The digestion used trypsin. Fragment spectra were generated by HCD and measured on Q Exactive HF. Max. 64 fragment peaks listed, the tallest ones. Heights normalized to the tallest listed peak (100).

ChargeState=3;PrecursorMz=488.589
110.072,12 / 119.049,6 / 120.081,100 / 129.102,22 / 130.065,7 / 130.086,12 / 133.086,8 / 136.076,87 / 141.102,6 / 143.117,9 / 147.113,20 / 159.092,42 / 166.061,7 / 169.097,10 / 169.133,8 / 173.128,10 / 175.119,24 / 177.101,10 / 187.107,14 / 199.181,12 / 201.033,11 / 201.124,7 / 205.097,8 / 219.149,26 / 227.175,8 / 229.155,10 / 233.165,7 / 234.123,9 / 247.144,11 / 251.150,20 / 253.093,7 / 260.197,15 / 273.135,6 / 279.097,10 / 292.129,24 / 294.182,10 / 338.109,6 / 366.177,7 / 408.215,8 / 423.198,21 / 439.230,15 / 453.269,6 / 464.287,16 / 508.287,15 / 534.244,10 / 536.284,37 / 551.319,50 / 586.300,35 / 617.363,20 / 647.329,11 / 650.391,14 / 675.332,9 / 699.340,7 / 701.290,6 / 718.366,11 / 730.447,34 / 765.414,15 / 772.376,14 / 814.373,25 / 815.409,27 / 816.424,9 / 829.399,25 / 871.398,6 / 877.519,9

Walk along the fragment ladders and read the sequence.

Precursor at m/z 488.589 and 3+, hence neutral mass 1462.745 Da.

y ladder as read from the C-terminus, with water plus a proton (19.018) as the base:
y1 147.113: +128.095 = K
y2 260.197: +113.084 = L/I
y4 464.287: +204.090 = a gap consistent with F + G
y5 551.319: +87.032 = S
y6 650.391: +99.072 = V
y7 765.414: +115.023 = D
MH+ minus the last y ion: 698.34 = an open gap

From a start of one proton (1.007), the b ions read from the N-terminal end:
b2 251.150: +250.143 = a gap consistent with H + L/I
b3 366.177: +115.027 = D
b4 423.198: +57.021 = G
b5 536.284: +113.086 = L/I
b6 699.340: +163.056 = Y
b7 814.373: +115.033 = D

Together the steps give [250.143 Da]DGLYDVS[204.090 Da]LK, with each open stretch written as its mass. Read L as L or I.

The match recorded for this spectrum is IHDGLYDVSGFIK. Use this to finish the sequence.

IH accounts for the 250.143 gap (calc. 250.143).
GF accounts for the 204.090 gap (calc. 204.090).
Its calculated mass is 1462.746 Da, and the precursor gives 1462.745.

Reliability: almost certain, 99%
Peaks accounted for:
110.072 → imm. H
120.081 → imm. F
129.102 → y1-H2O
130.086 → y1-NH3
136.076 → imm. Y
147.113 → y1
169.097 → internal-VS-H2O
177.101 → internal-GF-CO
187.107 → internal-VS
205.097 → internal-GF
251.150 → b2
253.093 → internal-HD
260.197 → y2
279.097 → internal-YD
292.129 → internal-SGF
366.177 → b3
423.198 → b4
464.287 → y4
508.287 → a5
536.284 → b5
551.319 → y5
650.391 → y6
699.340 → b6
765.414 → y7
814.373 → b7